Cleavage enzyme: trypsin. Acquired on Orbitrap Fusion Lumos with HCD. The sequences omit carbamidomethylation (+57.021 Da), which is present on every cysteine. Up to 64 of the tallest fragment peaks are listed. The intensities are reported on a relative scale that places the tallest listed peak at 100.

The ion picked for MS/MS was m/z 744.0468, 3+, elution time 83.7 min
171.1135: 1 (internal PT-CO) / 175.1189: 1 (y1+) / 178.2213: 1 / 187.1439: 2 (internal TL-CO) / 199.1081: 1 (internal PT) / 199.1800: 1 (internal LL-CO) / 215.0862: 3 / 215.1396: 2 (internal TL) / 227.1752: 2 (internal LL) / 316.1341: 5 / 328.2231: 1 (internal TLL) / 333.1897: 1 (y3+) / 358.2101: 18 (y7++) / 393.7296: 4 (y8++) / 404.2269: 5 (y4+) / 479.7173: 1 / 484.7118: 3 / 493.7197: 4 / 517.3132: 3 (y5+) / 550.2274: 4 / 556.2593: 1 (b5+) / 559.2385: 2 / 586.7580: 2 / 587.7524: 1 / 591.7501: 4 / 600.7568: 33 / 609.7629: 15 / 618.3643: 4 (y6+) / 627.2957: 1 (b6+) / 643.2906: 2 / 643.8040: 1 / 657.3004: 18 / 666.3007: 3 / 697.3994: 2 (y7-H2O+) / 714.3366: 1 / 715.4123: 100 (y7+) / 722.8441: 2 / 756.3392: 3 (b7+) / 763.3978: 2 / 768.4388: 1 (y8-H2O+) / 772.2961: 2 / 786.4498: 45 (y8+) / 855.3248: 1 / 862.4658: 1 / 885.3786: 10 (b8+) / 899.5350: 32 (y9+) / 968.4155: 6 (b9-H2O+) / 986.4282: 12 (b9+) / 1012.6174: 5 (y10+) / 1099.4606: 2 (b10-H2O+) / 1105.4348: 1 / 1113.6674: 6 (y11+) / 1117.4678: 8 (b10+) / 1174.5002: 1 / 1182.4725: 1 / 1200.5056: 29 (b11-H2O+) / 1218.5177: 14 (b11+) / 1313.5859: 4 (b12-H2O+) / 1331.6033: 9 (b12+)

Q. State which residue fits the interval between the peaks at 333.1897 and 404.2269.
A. The difference is 71.0372, which corresponds to alanine (A), residue mass 71.0371.

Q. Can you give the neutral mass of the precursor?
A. The m/z less the proton mass (1.00728), all multiplied by 3, is 2229.119 Da.

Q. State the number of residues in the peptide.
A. The peptide is 21 residues long.

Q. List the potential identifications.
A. LPQGCAEQ[+0.9840]TMTLLAPTLAASR
Reliability: 95%

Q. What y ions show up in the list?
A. y1, y3, y4, y5, y6, y7, y8, y9, y10 and y11.